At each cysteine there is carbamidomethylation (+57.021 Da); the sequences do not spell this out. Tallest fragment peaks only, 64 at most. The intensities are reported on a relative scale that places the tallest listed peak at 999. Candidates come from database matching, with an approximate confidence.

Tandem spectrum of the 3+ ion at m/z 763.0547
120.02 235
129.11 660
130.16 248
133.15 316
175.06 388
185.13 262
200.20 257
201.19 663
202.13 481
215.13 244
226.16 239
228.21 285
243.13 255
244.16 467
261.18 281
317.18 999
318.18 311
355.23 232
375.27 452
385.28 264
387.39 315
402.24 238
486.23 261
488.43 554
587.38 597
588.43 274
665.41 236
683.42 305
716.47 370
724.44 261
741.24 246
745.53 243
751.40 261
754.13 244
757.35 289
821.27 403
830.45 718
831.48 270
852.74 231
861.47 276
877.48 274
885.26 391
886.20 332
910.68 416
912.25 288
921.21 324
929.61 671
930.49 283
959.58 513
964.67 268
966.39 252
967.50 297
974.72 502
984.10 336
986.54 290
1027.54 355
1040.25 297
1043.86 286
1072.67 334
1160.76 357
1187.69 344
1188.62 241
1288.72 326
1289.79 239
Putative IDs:
  SNDIAQQNKTDLENEVISIR (99%)
Calculated monoisotopic mass: 2286.1452 Da | Error: -1.3 ppm | Share of listed intensity explained: 37% | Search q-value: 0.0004 | Organism: Exaiptasia diaphana | Precursor neutral mass: 2286.142 Da
Assignments: 317.18 b3 | 830.45 y7 | 929.61 y16++ | 587.38 y5 | 488.43 y4 | 959.58 y8 | 375.27 y3 | 175.06 y1 | 716.47 y6 | 1187.69 y10 | 1072.67 y9 | 1288.72 y11 | 757.35 b7 | 1043.86 y18++ | 588.43 y5 isotope | 831.48 y7 isotope | 185.13 b2-NH3 | 1188.62 y10 isotope | 1289.79 y11 isotope | 402.24 a4

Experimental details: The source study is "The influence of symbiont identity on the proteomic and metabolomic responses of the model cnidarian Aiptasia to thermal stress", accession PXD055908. The sample derives from Exaiptasia diaphana. The study asks how the identity of the dinoflagellate symbiont (native Breviolum minutum versus non-native Symbiodinium microadriaticum or Durusdinium trenchii) shapes the host proteome and metabolome response of the anemone Aiptasia to heat stress. Inoculated anemones were kept at control temperature or ramped to 32 °C, with 5 replicate jars per symbiont and temperature, and the host fraction was analysed. Recorded for this sample: material: host tissue fraction (symbionts removed). Proteins were cut into peptides with trypsin. Note that the data were acquired on Orbitrap Fusion Lumos with HCD fragmentation. Fragment masses are of low resolution, good to about 0.5 m/z.